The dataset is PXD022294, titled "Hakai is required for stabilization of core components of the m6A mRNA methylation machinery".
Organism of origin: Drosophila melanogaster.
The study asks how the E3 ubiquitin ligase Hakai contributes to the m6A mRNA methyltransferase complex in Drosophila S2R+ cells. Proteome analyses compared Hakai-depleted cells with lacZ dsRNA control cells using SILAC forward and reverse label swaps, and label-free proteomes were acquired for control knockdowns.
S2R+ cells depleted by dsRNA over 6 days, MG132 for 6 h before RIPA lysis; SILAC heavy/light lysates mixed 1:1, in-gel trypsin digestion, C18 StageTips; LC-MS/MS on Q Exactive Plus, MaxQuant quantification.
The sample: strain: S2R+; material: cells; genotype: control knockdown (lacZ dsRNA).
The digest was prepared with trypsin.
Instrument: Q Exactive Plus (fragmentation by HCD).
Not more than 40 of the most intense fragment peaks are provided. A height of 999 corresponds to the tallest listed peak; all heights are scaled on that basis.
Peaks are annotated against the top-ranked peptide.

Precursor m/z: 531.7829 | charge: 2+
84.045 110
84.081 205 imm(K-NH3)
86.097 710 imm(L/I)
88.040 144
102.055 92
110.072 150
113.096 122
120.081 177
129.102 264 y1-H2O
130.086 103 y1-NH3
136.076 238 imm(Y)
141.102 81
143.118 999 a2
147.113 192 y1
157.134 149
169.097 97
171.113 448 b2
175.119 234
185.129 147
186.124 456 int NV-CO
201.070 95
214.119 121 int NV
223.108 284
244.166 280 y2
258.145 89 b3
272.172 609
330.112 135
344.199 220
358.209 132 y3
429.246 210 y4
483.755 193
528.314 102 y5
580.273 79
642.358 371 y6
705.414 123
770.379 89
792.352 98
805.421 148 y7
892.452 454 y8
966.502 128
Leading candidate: GISYNVANPK (0.99)
Mods: none
Formula: C47H75N13O15
Monoisotopic mass: 1061.5506 Da
Cleavages seen: 8 of 9
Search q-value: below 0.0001
Protein: Coiled-coil and C2 domain-containing protein 1-like (l(2)gd1, Q9VKJ9)
Position in protein: 673-682
Residues whose order the peaks leave open: G1-I2